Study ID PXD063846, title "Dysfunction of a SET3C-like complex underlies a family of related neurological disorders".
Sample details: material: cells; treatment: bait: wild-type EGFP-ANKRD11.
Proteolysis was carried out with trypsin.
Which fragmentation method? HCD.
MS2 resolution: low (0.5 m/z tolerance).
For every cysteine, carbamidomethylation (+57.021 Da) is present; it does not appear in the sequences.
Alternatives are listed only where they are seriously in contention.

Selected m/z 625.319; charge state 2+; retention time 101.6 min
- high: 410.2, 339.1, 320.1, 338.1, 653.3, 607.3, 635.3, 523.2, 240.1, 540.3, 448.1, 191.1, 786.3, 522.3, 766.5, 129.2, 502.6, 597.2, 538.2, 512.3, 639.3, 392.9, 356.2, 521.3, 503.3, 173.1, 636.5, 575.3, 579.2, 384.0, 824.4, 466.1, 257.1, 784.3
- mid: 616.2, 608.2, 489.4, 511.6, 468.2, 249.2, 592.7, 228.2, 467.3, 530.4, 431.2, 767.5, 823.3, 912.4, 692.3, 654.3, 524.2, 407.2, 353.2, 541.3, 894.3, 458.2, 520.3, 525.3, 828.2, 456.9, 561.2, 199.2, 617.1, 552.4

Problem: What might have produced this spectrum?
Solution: QQVALLMQM(+15.99)TA [almost certain, 99%]

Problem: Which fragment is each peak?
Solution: y2+ = 191.1, y3+ = 338.1, y4+ = 466.1, y5+ = 597.2, y7+ = 823.3, y8+ = 894.3, b2+ = 257.1, b3+ = 356.2, b5+ = 540.3, b6+ = 653.3, b7+ = 784.3, b8+ = 912.4, b3-NH3+ = 339.1, b4-NH3+ = 410.2, precursor-H2O++ = 616.2, b5+ iso1 = 541.3, b6+ iso1 = 654.3

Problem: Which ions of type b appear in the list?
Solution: b2, b3, b5, b6, b7 and b8.

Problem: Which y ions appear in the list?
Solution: y2, y3, y4, y5, y7 and y8.

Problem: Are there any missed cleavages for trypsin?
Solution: Missed cleavages: none.

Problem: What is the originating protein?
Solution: Ankyrin repeat domain-containing protein 11 (Ankrd11, E9Q4F7), residues 115 to 125.